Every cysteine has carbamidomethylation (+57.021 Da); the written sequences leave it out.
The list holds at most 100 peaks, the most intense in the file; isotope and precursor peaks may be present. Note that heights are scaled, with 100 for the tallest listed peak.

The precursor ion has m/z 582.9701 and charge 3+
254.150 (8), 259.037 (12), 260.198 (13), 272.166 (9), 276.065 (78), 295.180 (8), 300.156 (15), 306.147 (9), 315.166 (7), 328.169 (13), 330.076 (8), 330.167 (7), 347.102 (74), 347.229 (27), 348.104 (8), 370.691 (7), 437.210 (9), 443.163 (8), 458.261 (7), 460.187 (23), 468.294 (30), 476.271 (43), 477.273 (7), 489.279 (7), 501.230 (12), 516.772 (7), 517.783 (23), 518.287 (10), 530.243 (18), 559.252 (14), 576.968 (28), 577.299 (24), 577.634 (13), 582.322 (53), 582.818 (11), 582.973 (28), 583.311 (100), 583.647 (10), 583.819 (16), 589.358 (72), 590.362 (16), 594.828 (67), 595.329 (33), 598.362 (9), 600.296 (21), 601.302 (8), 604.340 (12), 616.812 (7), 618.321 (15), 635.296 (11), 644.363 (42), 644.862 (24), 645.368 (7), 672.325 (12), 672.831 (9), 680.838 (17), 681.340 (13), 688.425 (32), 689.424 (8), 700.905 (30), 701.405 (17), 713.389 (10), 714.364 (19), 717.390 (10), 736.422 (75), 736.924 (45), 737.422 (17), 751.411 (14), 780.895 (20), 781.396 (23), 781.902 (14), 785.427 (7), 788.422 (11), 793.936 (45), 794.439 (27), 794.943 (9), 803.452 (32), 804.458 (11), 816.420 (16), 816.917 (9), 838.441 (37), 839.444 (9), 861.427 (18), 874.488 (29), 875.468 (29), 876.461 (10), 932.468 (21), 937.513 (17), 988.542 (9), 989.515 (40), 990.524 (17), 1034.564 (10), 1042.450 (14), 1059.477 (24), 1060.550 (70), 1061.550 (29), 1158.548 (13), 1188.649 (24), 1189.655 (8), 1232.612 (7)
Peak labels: 260.198 y2, 347.229 y3, 476.271 y4, 589.358 y5, 295.180 y5^2+, 688.425 y6, 803.452 y7, 874.488 y8, 989.515 y9, 1060.550 y10, 1188.649 y11, 594.828 y11^2+, 644.363 y12^2+, 700.905 y13^2+, 736.422 y14^2+, 793.936 y15^2+, 276.065 b2, 347.102 b3, 460.187 b4, 559.252 b5, 437.210 b8^2+, 1059.477 b10, 530.243 b10^2+, 1158.548 b11, 458.261 y4-H2O, 370.691 b7-H2O^2+, 1042.450 b10-NH3, 576.968 precursor-H2O^3+, 582.973 precursor^3+, 300.156 DAL internal, 315.166 KAD internal, 330.167 IES internal, 348.104 b3 isotope, 477.273 y4 isotope, 577.299 precursor-H2O^3+ isotope, 577.634 precursor-H2O^3+ 2nd isotope, 590.362 y5 isotope, 595.329 y11^2+ isotope, 644.862 y12^2+ isotope, 645.368 y12^2+ 2nd isotope, 689.424 y6 isotope, 701.405 y13^2+ isotope, 736.924 y14^2+ isotope, 737.422 y14^2+ 2nd isotope, 794.439 y15^2+ isotope, 794.943 y15^2+ 2nd isotope, 804.458 y7 isotope, 990.524 y9 isotope, 1061.550 y10 isotope, 1189.655 y11 isotope
Call: CDALVKADADVIESIK (0.50); alternatively CDALVKADADVLESIK (0.50)
I/L variants: identical fragment masses.
Neutral mass: 1745.888 Da
Probable second peptide in the scan: AYAFMDPVPR (2+), giving 306.147 b3, 468.294 y4, 714.364 y6, 861.427 y7, 932.468 y8

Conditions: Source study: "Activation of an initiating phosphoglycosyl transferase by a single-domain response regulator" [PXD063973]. The sample is from Myxococcus xanthus DK 1622. Digestion protease: trypsin. Spectra were acquired by HCD fragmentation; the instrument was Orbitrap Exploris 480.